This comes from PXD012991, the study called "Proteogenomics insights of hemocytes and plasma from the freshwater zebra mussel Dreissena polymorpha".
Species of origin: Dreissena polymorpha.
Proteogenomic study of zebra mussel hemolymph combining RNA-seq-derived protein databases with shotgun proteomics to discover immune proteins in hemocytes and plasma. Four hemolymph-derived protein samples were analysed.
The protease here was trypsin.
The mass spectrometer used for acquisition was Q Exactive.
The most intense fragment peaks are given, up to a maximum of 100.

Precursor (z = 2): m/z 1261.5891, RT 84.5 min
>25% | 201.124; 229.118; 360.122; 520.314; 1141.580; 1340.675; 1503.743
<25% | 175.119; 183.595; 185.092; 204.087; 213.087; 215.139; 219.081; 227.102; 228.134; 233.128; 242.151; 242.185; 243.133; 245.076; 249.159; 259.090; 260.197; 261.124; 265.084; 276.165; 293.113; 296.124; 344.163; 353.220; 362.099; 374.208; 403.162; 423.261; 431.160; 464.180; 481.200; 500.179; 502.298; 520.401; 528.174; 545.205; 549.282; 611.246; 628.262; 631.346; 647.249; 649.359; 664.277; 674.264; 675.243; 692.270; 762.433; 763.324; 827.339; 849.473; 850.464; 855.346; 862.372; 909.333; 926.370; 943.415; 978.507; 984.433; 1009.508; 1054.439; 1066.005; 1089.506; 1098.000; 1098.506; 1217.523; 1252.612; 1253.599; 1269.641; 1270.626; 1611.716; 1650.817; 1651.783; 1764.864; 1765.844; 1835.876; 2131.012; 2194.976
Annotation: 260.197 is y2 | 423.261 is y3 | 520.314 is y4 | 649.359 is y5 | 762.433 is y6 | 849.473 is y7 | 978.507 is y8 | 1141.580 is y9 | 1269.641 is y10 | 1340.675 is y11 | 1503.743 is y12 | 1650.817 is y13 | 1764.864 is y14 | 1835.876 is y15 | 2194.976 is y18 | 1098.000 is y18++ | 229.118 is b2 | 242.185 is y2-H2O | 631.346 is y5-H2O | 2131.012 is y18-CH4SO | 1066.005 is y18-CH4SO++ | 1089.506 is y18-NH3++ | 855.346 is b8-NH3 | 201.124 is a2 | 1252.612 is prec-H2O++ | 185.092 is internal-PD-CO | 213.087 is internal-PD | 215.139 is internal-IE-CO | 219.081 is internal-M[+15.9949]A | 227.102 is internal-EP | 233.128 is internal-PY-CO | 243.133 is internal-IE | 261.124 is internal-PY | 293.113 is internal-YE | 360.122 is internal-PDM[+15.9949] | 374.208 is internal-PYL | 431.160 is internal-PDM[+15.9949]A | 545.205 is internal-PDM[+15.9949]AN | 692.270 is internal-PDM[+15.9949]ANF | 1098.506 is y18++ isotope
First choice: DLVPDM[+15.9949]ANFYAQYESIEPYLK, probability 99%
Modified residues: oxidation on M6
Formula: C116H168N24O37S
Matched intensity: 76%
Cleavages seen: 16 of 20
Organism: Dreissena polymorpha
Order not shown by the fragments: D1-L2, P4-M6, L20-K21